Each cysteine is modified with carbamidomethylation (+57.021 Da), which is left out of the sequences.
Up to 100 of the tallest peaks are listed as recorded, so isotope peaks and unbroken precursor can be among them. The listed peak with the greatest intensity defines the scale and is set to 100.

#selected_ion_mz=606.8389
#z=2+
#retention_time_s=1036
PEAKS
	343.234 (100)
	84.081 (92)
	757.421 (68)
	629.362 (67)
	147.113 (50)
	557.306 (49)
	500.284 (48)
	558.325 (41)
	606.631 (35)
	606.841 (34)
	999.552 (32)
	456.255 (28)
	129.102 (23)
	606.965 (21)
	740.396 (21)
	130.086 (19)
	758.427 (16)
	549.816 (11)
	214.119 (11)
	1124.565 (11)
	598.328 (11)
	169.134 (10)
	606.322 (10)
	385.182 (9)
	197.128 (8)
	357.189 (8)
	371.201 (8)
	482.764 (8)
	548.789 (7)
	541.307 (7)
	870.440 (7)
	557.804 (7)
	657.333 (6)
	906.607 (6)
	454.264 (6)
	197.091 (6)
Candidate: VNK[+114.0429]QASQPVK [99%]
PTMs: a diglycine remnant of ubiquitin on K3 | Monoisotopic mass: 1211.6622 Da | Matched intensity: 86% | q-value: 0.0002 | Source protein: WD repeat-containing protein 41 (Wdr41, Q3UDP0) | Location: 375-384 | Organism: Mus musculus | Precursor neutral mass: 1211.663 Da | Residues whose order the peaks leave open: S6-Q7, P8-V9
Fragment matches:
- K-NH3 immonium, 84.081
- y1-H2O, 129.102
- y1-NH3, 130.086
- y1, 147.113
- int(PV-CO), 169.134
- b2-NH3, 197.091
- int(PV), 197.128
- b2, 214.119
- y3, 343.234
- int(NK[+114.0429]), 357.189
- int(K[+114.0429]Q), 371.201
- y4-NH3, 454.264
- b3, 456.255
- y8++, 500.284
- y9-NH3++, 548.789
- y9++, 557.306
- y9++ isotope, 557.804
- y5, 558.325
- prec-NH3++, 598.328
- prec++, 606.841
- y6, 629.362
- y7-NH3, 740.396
- y7, 757.421
- y7 isotope, 758.427
- b7, 870.440
- y8, 999.552

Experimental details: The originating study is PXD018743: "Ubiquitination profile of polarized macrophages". The sample originates from Mus musculus. Experimental condition: material: macrophages; treatment: interleukin-4; extract: K-ε-GG ubiquitin remnant peptide enrichment. The peptides come from proteins digested with trypsin. Acquired on Q Exactive with HCD.